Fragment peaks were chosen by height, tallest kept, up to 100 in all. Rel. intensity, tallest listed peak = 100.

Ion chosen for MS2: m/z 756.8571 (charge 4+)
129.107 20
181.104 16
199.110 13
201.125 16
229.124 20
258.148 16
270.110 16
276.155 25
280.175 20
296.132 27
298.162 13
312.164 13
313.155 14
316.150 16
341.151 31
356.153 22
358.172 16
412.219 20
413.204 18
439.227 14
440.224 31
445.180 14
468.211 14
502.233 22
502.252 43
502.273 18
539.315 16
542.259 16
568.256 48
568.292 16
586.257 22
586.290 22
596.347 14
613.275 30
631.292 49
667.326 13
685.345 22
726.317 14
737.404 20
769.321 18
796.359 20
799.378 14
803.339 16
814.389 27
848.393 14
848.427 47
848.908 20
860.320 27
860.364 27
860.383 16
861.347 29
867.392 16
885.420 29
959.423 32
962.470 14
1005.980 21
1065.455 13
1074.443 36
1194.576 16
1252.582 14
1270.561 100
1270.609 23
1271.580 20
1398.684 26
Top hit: QGTAVEVEAESLDPTVKPVDVGGDEPEEK
Probability: 99%
Formula: C128H206N32O52
Precursor error: -15.4 ppm
Matched intensity: 50%
Backbone bonds with an ion: 17 of 28
Measured neutral mass: 3023.399 Da
Fragment ions: 276.16: y2, 502.25: y4, 631.29: y5, 316.15: y5(2+), 803.34: y7, 860.36: y8, 959.42: y9, 1074.44: y10, 1270.56: y12, 1398.68: y13, 848.43: y16(2+), 962.47: y18(2+), 1005.98: y19(2+), 358.17: b4, 586.29: b6, 685.35: b7, 814.39: b8, 885.42: b9, 258.15: y2-18, 613.28: y5-18, 1252.58: y12-18, 270.11: b3-17, 341.15: b4-17, 439.23: b5-18, 201.13: internal SL, 413.20: internal SLDP

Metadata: Material from Homo sapiens was analysed. Conditions of this sample: strain: induced pluripotent stem cell line 606A1, passage 46; material: cell lysate. The digest was prepared with trypsin. Measurements were performed with TripleTOF 5600 as the instrument.